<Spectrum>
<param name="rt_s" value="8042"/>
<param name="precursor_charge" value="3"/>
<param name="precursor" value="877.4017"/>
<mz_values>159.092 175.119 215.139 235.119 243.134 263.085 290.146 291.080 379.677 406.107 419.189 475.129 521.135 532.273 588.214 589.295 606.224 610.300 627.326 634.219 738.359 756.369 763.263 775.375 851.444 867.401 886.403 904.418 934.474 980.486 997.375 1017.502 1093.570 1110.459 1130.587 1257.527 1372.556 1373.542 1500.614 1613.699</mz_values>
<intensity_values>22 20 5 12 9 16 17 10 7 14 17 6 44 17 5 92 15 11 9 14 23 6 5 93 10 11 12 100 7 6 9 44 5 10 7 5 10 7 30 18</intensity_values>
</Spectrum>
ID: C(pyrocam)FDDIEPHIFDQLIEWGLEDR
Confidence: 75%
Alternatives: something else (prob. 25%)
Observed mass: 2629.183 Da
Fragment ions: 175.119 y1, 290.146 y2, 419.189 y3, 532.273 y4, 589.295 y5, 775.375 y6, 904.418 y7, 1017.502 y8, 1130.587 y9, 934.474 y15^2, 291.080 b2, 406.107 b3, 521.135 b4, 634.219 b5, 763.263 b6, 997.375 b8, 1110.459 b9, 1257.527 b10, 1372.556 b11, 1500.614 b12, 1613.699 b13, 379.677 y6-NH3^2, 886.403 y7-H2O, 263.085 a2, 606.224 a5, 215.139 int IE-CO, 235.119 int PH, 243.134 int IE, 610.300 int PHIFD, 738.359 int PHIFDQ, 159.092 imm(W)

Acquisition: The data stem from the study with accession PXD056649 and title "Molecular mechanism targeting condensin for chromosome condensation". Species: Saccharomyces cerevisiae. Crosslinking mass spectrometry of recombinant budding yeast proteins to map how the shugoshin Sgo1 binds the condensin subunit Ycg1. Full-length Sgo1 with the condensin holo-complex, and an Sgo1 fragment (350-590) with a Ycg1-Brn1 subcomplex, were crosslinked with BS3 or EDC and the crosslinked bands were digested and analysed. Experimental condition: material: recombinant full-length Sgo1 with condensin holo-complex; treatment: BS3 crosslinking; extract: gel band, GluC then trypsin digest. Digestion was done with trypsin. The instrument used was Orbitrap Fusion Lumos.